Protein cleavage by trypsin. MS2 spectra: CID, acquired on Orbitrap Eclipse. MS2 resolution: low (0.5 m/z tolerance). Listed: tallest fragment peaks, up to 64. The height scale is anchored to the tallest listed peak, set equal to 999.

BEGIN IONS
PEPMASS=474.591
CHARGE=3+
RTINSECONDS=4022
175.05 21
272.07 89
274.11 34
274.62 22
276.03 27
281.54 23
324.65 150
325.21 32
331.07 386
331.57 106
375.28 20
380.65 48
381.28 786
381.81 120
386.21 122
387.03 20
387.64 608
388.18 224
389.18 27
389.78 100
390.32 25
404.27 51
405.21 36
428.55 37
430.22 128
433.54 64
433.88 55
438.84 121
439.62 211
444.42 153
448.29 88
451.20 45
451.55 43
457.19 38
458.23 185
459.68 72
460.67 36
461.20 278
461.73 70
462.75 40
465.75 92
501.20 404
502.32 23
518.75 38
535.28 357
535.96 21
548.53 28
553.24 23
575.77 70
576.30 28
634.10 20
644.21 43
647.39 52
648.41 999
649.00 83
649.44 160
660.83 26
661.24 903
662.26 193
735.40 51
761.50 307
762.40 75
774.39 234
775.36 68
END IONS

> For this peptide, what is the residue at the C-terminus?
R, that is, arginine.

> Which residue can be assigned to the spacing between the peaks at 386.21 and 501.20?
Measured gap 114.99 versus residue mass 115.03: a match to aspartate (D).

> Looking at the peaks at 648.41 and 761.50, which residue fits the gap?
A gap of 113.09 fits leucine or isoleucine (L/I), residue mass 113.08.

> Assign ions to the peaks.
648.41 is b(3), 661.24 is y(5), 381.28 is b(4)²⁺, 387.64 is y(6)²⁺, 501.20 is y(4), 331.07 is y(5)²⁺, 535.28 is b(2), 761.50 is b(4), 461.20 is b(5)²⁺, 774.39 is y(6), 662.26 is y(5) iso1, 444.42 is y(7)²⁺, 324.65 is b(3)²⁺, 386.21 is y(3), 272.07 is y(2), 762.40 is b(4) iso1, 575.77 is b(7)²⁺, 775.36 is y(6) iso1, 404.27 is b(1), 518.75 is b(6)²⁺, 502.32 is y(4) iso1, 175.05 is y(1), 387.03 is y(3) iso1

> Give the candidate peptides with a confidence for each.
(+304.21)-VMIIC(+57.02)DNPR (0.99)

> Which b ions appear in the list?
b1, b2, b3, b4, b5, b6 and b7.

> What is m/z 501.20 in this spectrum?
m/z: 501.20 | Ion: y(4) | Description: the last 4 residues (DNPR), charge 1+

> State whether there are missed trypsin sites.
The peptide contains none.

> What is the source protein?
Large ribosomal subunit protein bL36 (rpmJ, A0A291QEA8), residues 23 to 31.